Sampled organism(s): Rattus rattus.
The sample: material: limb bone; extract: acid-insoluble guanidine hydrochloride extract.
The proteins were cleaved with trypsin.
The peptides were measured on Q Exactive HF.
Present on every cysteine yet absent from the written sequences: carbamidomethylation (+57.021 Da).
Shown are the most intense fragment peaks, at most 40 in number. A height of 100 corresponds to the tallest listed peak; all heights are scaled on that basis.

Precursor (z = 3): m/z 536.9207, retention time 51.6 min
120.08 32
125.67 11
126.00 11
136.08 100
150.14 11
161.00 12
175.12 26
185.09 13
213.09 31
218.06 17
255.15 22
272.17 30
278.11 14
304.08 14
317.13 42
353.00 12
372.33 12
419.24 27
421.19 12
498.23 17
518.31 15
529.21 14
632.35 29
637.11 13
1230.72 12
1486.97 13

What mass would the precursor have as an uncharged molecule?
The expression (m/z − 1.00728) × 3 evaluates to 1607.740 Da.

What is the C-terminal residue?
R, that is, arginine.

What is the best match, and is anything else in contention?
CGVPDVGEYNVFPR
Certainty: 99%

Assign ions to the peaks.
imm. F: 120.08
imm. Y: 136.08
y1: 175.12
int PD-28: 185.09
int PD: 213.09
b2: 218.06
y2-17: 255.15
y2: 272.17
int YN: 278.11
b3: 317.13
y3: 419.24
y4: 518.31
b5: 529.21
y5: 632.35

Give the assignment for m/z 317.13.
Assignment for m/z 317.13: b3, i.e. the first 3 residues (CGV), charge 1+.